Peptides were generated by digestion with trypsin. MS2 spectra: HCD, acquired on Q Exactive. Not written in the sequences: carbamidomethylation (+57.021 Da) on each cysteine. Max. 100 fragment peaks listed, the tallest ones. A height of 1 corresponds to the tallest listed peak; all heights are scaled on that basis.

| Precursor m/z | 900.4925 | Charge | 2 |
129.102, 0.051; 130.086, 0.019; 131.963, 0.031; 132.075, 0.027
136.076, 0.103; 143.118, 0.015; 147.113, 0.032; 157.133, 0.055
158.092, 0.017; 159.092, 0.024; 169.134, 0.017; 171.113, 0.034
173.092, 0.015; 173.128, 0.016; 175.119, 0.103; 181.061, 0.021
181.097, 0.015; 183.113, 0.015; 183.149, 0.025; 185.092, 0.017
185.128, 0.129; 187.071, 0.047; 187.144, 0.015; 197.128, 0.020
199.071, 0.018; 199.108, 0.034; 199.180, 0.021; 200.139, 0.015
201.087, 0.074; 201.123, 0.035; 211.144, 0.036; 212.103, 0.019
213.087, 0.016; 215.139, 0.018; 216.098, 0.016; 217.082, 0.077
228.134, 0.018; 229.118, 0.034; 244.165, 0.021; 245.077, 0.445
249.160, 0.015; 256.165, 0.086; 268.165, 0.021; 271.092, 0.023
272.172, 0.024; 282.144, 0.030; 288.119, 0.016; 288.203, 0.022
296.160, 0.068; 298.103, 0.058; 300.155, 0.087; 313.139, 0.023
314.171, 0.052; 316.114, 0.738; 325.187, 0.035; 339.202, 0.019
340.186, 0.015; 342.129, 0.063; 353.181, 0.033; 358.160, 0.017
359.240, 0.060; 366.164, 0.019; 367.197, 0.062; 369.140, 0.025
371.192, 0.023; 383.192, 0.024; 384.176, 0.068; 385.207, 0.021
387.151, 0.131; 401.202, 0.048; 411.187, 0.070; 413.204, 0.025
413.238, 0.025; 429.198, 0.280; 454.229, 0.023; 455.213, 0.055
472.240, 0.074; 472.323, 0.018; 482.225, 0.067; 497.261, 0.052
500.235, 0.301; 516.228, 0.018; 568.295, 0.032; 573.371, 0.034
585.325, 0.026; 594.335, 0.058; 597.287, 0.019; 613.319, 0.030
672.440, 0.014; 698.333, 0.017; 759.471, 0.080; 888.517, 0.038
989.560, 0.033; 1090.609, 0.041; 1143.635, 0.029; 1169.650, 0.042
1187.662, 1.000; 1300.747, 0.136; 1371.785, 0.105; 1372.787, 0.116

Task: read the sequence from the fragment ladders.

A precursor at m/z 900.4925 with charge 2+ means a neutral mass of 1798.970 Da.

y ladder from the C-terminus, baseline water + proton = 19.018:
y1 175.119: +156.101 = R
y2 288.203: +113.084 = L/I
y3 359.240: +71.037 = A
y4 472.323: +113.083 = L/I
y5 573.371: +101.048 = T
y6 672.440: +99.069 = V
y7 759.471: +87.031 = S
y8 888.517: +129.046 = E
y9 989.560: +101.043 = T
y10 1090.609: +101.049 = T
y11 1187.662: +97.053 = P
y12 1300.747: +113.085 = L/I
y13 1371.785: +71.038 = A
Whole peptide (MH+) minus the last y ion: 428.19 = residues not identified by this step

With a proton (1.007) as the starting point, the b ladder from the N-terminus reads:
b2 245.077: +244.070 = a gap that could be D + E, or M(+15.99) + P
b3 316.114: +71.037 = A
b4 429.198: +113.084 = L/I
b5 500.235: +71.037 = A
b6 613.319: +113.084 = L/I

That gives (244.070 Da)ALALPTTESVTLALR; these steps do not settle the rest. Any L could be I.

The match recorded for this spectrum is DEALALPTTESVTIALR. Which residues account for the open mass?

244.070: DE, 244.070 by calculation
The whole peptide comes to 1798.968 Da, against 1798.970 measured.

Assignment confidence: near certain
Fragment assignments:
175.119: y1
288.203: y2
359.240: y3
472.323: y4
573.371: y5
672.440: y6
759.471: y7
888.517: y8
989.560: y9
1090.609: y10
1187.662: y11
594.335: y11++
1300.747: y12
1371.785: y13
245.077: b2
316.114: b3
429.198: b4
500.235: b5
613.319: b6
158.092: y1-NH3
1169.650: y11-H2O
585.325: y11-H2O++
298.103: b3-H2O
411.187: b4-H2O
482.225: b5-H2O
217.082: a2
288.119: a3
401.202: a4
472.240: a5
157.133: AL-CO internal
171.113: PT-CO internal
173.092: EA-CO internal
173.128: VT-CO internal
181.097: PT-H2O internal
183.113: VT-H2O internal
183.149: LP-CO internal
185.128: AL internal
187.144: TI-CO internal
197.128: TI-H2O internal
199.108: PT internal
201.087: EA internal
201.123: VT internal
211.144: LP internal
215.139: TI internal
256.165: ALA internal
282.144: PTT-H2O internal
296.160: EAL-H2O internal
300.155: PTT internal
314.171: EAL internal
385.207: EALA internal
413.238: LPTT internal
516.228: PTTES internal
1372.787: y13 iso1